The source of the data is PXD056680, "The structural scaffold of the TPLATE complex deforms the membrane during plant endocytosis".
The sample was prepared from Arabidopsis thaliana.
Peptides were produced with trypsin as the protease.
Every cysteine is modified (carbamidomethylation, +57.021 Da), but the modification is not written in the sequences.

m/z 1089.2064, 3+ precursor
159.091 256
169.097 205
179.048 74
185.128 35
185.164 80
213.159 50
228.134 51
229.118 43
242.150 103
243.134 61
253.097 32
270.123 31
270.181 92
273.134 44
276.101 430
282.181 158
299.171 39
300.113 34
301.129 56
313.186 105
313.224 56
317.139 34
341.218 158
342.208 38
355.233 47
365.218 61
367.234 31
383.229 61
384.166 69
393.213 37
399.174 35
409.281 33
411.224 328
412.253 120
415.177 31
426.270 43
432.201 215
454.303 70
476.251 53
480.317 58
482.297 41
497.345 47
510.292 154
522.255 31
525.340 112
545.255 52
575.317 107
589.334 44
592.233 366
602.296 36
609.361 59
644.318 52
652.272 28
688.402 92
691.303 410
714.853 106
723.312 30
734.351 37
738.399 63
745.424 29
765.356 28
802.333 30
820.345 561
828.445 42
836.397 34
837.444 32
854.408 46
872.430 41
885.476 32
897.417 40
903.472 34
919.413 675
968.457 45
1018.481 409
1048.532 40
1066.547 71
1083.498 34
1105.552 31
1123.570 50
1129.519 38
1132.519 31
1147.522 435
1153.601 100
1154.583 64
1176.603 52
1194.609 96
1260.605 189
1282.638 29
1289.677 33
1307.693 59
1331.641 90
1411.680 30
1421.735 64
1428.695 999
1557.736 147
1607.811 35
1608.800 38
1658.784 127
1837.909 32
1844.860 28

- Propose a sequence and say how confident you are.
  {"VIGALAYGTGYGALNWTEPALEVVEVCRPC": 0.99}

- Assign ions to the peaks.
  1428.695 = y12, 919.413 = y7, 820.345 = y6, 1147.522 = y9, 276.101 = y2, 691.303 = y5, 1018.481 = y8, 592.233 = y4, 411.224 = int(EPAL), 159.091 = imm. W, 432.201 = y3, 169.097 = int(PA), 1260.605 = y10, 282.181 = int(PAL), 341.218 = b4, 510.292 = int(PALEV), 1557.736 = y13, 1658.784 = y14, 525.340 = b6, 714.853 = y12^2+, 313.186 = int(GALA), 242.150 = int(IGA), 1194.609 = b13, 688.402 = b7, 270.181 = b3, 1331.641 = y11, 185.164 = a2, 179.048 = y1, 1066.547 = b11, 454.303 = b5, 1421.735 = b15, 243.134 = int(LE), 609.361 = int(PALEVV), 1307.693 = b14, 313.224 = a4, 301.129 = int(NW), 1176.603 = b13-H2O, 228.134 = int(LN), 213.159 = b2, 1123.570 = b12, 355.233 = int(IGAL), 497.345 = a6, 273.134 = int(NW-CO), 229.118 = int(EV), 299.171 = int(ALN), 1129.519 = y9-H2O, 185.128 = int(AL), 1607.811 = b16, 317.139 = int(CR), 1289.677 = b14-H2O, 885.476 = b10-H2O, 1837.909 = b18, 415.177 = y3-NH3, 802.333 = y6-H2O, 1411.680 = y12-NH3, 745.424 = b8, 1844.860 = y15